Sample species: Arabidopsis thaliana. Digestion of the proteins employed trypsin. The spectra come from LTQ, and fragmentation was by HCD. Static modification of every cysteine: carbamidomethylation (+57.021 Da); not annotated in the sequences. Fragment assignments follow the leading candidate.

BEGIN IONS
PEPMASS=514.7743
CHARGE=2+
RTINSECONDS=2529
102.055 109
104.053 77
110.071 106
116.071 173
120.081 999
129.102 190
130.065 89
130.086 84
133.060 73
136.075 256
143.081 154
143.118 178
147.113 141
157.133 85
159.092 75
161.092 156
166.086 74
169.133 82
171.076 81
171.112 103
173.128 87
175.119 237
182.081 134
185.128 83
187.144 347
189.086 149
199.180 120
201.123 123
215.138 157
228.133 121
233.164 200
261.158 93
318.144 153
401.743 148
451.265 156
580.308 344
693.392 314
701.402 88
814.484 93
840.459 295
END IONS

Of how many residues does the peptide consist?
Its length is 8 residues.

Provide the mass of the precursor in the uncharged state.
1027.534 Da. Working: subtract the proton mass 1.00728 from the m/z, then multiply by 2.

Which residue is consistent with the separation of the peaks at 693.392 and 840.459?
Observed 147.067, residue mass 147.068, matched to phenylalanine (F).

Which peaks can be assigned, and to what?
120.08 → immonium F
580.31 → y4
693.39 → y5
840.46 → y6
136.08 → immonium Y
175.12 → y1
233.16 → int FL-CO
161.09 → a2
451.27 → y3
318.14 → b3-H2O
189.09 → b2
102.06 → immonium E
261.16 → int FL
171.08 → b2-H2O

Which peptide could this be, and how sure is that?
STFLEYIR, firm, 99%